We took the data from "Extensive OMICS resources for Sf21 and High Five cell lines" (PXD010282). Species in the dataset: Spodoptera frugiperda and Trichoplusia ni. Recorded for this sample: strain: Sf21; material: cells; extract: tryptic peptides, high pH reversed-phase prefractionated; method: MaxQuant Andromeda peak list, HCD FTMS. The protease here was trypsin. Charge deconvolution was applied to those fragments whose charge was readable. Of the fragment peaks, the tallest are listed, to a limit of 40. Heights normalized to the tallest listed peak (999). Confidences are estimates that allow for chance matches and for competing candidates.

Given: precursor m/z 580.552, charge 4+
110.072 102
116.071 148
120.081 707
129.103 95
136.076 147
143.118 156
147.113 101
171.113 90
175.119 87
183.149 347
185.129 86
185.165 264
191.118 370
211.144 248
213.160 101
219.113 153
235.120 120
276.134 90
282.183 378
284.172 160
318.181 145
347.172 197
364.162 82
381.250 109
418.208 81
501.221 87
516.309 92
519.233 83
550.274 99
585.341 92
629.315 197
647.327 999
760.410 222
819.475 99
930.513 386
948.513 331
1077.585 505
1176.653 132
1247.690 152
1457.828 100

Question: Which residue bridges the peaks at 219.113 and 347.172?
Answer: Delta = 128.059; match: glutamine (Q) (residue mass 128.059).

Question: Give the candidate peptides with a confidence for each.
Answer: AFQASNGDAPLAVFGLLPHEHK
Confidence: 99%

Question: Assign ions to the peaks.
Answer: 110.072 -> Imm-H | 120.081 -> Imm-F | 129.103 -> y1-H2O | 143.118 -> AV-CO internal | 147.113 -> y1 | 171.113 -> AV internal | 183.149 -> PL-CO internal | 185.129 -> LA internal | 191.118 -> a2 | 211.144 -> PL internal | 219.113 -> b2 | 235.120 -> PH internal | 276.134 -> FQ internal | 282.183 -> APL internal | 284.172 -> y2 | 318.181 -> AVF internal | 347.172 -> b3 | 364.162 -> PHE internal | 381.250 -> PLAV internal | 418.208 -> b4 | 501.221 -> PHEH internal | 550.274 -> y4 | 585.341 -> PLAVFG internal | 629.315 -> y5-H2O | 647.327 -> y5 | 760.410 -> y6 | 930.513 -> y8 | 1077.585 -> y9 | 1176.653 -> y10 | 1247.690 -> y11 | 1457.828 -> y13

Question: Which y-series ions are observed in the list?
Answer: y1, y2, y4, y5, y6, y8, y9, y10, y11 and y13.

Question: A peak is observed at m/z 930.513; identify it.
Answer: Ion y8 is the peak at m/z 930.513: the last 8 residues (GLLPHEHK), charge 1+.

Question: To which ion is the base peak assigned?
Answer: The signal at m/z 647.327 is annotated y5: the last 5 residues (PHEHK), charge 1+.

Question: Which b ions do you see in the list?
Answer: b2, b3 and b4.